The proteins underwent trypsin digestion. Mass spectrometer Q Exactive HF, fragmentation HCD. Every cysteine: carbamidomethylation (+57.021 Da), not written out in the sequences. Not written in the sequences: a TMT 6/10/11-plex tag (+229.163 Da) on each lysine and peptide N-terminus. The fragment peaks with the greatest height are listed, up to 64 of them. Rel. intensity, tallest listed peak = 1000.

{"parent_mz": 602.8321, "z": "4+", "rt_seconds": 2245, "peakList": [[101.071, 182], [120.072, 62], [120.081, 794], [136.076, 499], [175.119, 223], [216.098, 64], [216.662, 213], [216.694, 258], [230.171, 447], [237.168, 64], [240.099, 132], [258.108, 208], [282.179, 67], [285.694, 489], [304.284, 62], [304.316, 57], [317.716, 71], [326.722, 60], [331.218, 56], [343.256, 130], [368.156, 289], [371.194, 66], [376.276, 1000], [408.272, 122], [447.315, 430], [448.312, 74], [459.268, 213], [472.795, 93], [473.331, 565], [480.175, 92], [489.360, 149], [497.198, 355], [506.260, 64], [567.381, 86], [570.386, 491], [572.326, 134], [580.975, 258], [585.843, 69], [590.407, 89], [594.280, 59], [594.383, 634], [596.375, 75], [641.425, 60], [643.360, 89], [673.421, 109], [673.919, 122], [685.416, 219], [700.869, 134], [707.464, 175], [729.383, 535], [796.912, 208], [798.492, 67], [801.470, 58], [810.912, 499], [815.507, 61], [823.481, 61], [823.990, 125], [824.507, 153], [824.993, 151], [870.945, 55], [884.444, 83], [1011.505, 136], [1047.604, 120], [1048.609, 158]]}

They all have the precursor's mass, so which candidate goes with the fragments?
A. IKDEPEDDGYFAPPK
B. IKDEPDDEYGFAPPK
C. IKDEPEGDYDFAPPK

A; IKDEPEDDGYFAPPK. Count the b and y ions that match: 15 for A, 12 for B and 12 for C.

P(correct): 99%
What each peak is:
* 120.081 = Imm-F
* 136.076 = Imm-Y
* 230.171 = intact tag
* 237.168 = y2++
* 285.694 = y3++
* 343.256 = b1
* 376.276 = y1
* 408.272 = b3++
* 472.795 = b4++
* 473.331 = y2
* 570.386 = y3
* 585.843 = b6++
* 641.425 = y4
* 643.360 = b7++
* 700.869 = b8++
* 729.383 = b9++
* 810.912 = b10++
* 884.444 = b11++